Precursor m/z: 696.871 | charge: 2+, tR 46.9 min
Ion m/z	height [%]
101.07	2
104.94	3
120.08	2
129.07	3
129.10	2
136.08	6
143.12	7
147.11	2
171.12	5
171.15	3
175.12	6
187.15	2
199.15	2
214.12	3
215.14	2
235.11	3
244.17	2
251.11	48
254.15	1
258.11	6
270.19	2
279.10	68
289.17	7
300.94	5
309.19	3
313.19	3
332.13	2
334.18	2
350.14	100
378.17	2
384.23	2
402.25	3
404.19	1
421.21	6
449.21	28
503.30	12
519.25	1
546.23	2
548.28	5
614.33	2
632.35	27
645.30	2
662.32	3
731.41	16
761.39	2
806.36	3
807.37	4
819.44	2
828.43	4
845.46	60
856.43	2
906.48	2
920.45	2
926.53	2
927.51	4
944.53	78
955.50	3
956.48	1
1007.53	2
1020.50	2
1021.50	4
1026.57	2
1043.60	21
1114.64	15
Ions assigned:
175.12: y1 +R
289.17: y2 +N
402.25: y3 +L
503.30: y4 +T
632.35: y5 +E
731.41: y6 +V
845.46: y7 +N
944.53: y8 +V
1043.60: y9 +V
1114.64: y10 +A
279.10: b2 +DY
350.14: b3 +A
449.21: b4 +V
548.28: b5 +V
662.32: b6 +N
761.39: b7 +V
614.33: y5-H2O
828.43: y7-NH3
927.51: y8-NH3
1026.57: y9-NH3
332.13: b3-H2O
645.30: b6-NH3
251.11: a2
421.21: a4
143.12: int. AV-CO
171.12: int. AV
171.15: int. VV-CO
187.15: int. TL-CO
199.15: int. VV
214.12: int. VN
215.14: int. TL
235.11: int. YA
270.19: int. AVV
313.19: int. VVN
334.18: int. YAV
384.23: int. AVVN
136.08: Imm-Y
Likeliest peptide: DYAVVNVETLNR (confident, 99%)
Modifications: none; Chemical formula: C60H97N17O21; Calculated mass: 1391.7045 Da; Intensity explained: 90%; Backbone bonds with an ion: 10 of 11; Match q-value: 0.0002; From protein: Large ribosomal subunit protein uL15 (rplO, A0A1D2LJQ8); Location: 73-84; Taxon: Brochothrix thermosphacta; Stretches of unproven order: D1-Y2

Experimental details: Conditions of this sample: material: bacterial cells; medium: meat simulation medium; time: exponential growth phase. The digesting enzyme was trypsin. For these measurements the instrument was Q Exactive HF-X and fragmentation was done by HCD.